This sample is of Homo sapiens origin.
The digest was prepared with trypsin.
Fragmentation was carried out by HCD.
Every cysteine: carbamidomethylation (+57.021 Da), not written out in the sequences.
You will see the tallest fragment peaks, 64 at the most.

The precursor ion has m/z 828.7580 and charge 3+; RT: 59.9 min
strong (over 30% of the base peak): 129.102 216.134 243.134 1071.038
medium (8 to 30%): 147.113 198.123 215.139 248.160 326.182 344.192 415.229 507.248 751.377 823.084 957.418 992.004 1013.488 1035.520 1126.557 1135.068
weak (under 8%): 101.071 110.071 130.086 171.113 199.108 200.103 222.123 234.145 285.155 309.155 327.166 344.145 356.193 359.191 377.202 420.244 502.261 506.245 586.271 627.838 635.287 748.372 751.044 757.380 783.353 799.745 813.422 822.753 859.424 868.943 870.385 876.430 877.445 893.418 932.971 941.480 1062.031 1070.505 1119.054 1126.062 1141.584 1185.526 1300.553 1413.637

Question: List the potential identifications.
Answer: SKQASTQQIEELKHQLEEETK
P(correct): 99%

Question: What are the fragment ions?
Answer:
y1 147.113
y2 248.160
y3 377.202
y4 506.245
y5 635.287
y6 748.372
y7 876.430
y8 1013.488
y8^2 507.248
y9 1141.584
y10^2 627.838
y13^2 813.422
y14^2 877.445
y15^2 941.480
y16^2 992.004
y17^2 1035.520
y18^2 1071.038
y19^2 1135.068
y20^3 799.745
b2 216.134
b3 344.192
b4 415.229
b5 502.261
b8 859.424
b15^2 868.943
b19^2 1119.054
y1-18 129.102
y1-17 130.086
y3-18 359.191
y15-17^2 932.971
y18-18^2 1062.031
y19-18^2 1126.062
y19-17^2 1126.557
b2-18 198.123
b2-17 199.108
b3-18 326.182
b3-17 327.166
precursor-18^3 822.753
precursor-17^3 823.084
internal QA 200.103
internal IE-28 215.139
internal IE 243.134
immonium Q 101.071
immonium H 110.071